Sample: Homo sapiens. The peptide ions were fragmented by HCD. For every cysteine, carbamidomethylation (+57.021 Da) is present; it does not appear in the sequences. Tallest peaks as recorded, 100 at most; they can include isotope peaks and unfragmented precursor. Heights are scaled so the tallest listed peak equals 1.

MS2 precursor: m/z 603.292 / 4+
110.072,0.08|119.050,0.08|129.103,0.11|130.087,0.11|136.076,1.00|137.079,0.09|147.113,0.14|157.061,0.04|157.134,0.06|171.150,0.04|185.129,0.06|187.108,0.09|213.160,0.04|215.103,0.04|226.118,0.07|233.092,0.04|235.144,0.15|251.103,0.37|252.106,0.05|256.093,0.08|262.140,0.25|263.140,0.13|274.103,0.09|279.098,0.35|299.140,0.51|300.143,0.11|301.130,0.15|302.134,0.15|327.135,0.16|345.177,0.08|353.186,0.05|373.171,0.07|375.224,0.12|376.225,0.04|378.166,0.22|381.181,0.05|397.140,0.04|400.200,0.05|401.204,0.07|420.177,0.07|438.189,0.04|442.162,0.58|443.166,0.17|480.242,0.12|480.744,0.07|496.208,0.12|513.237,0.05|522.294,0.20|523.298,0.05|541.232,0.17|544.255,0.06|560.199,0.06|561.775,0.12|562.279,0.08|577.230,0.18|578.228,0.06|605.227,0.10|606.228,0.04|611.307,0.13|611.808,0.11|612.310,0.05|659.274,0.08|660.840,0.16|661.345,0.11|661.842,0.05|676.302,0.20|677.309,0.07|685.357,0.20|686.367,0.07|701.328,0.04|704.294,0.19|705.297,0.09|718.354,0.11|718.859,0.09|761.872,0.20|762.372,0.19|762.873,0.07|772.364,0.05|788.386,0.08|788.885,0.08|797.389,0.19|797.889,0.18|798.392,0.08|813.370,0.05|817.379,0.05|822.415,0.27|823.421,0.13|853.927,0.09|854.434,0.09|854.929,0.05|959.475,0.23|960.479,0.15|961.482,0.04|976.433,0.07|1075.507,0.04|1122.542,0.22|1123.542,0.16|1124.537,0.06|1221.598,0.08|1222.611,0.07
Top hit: YYDYVLASDVVYHHYFLDK 99%
Mods: none
Elemental formula: C117H156N24O32
Bond coverage: 17 of 18
Taxon: Homo sapiens
Annotation: 147.11 [y1+], 262.14 [y2+], 375.22 [y3+], 522.29 [y4+], 685.36 [y5+], 822.42 [y6+], 959.48 [y7+], 480.24 [y7++], 1122.54 [y8+], 561.78 [y8++], 1221.60 [y9+], 611.31 [y9++], 660.84 [y10++], 718.35 [y11++], 761.87 [y12++], 797.39 [y13++], 853.93 [y14++], 327.14 [b2+], 442.16 [b3+], 605.23 [b4+], 704.29 [b5+], 817.38 [b6+], 129.10 [y1-H2O+], 130.09 [y1-NH3+], 788.39 [y13-H2O++], 299.14 [a2+], 577.23 [a4+], 676.30 [a5+], 157.13 [internal LA-CO], 185.13 [internal LA], 187.11 [internal DV-CO], 213.16 [internal VL], 215.10 [internal DV], 235.14 [internal YV-CO], 251.10 [internal YD-CO], 256.09 [internal ASD-H2O], 263.14 [internal YV], 274.10 [internal ASD], 279.10 [internal YD], 301.13 [internal YH], 302.13 [internal SDV], 373.17 [internal ASDV], 376.23 [internal YVL], 378.17 [internal DYV], 400.20 [internal VYH], 401.20 [internal SDVV], 438.19 [internal YHH], 541.23 [internal YDYV], 110.07 [Imm-H], 136.08 [Imm-Y], 137.08 [Imm-Y M+1], 252.11 [internal YD-CO M+1], 300.14 [a2+ M+1], 443.17 [b3+ M+1], 480.74 [y7++ M+1], 523.30 [y4+ M+1], 562.28 [y8++ M+1], 578.23 [a4+ M+1], 606.23 [b4+ M+1], 611.81 [y9++ M+1], 612.31 [y9++ M+2], 661.35 [y10++ M+1], 661.84 [y10++ M+2], 677.31 [a5+ M+1], 686.37 [y5+ M+1], 705.30 [b5+ M+1], 718.86 [y11++ M+1], 762.37 [y12++ M+1], 762.87 [y12++ M+2], 788.89 [y13-H2O++ M+1], 797.89 [y13++ M+1], 798.39 [y13++ M+2], 823.42 [y6+ M+1], 854.43 [y14++ M+1], 854.93 [y14++ M+2], 960.48 [y7+ M+1], 961.48 [y7+ M+2], 1123.54 [y8+ M+1], 1124.54 [y8+ M+2], 1222.61 [y9+ M+1]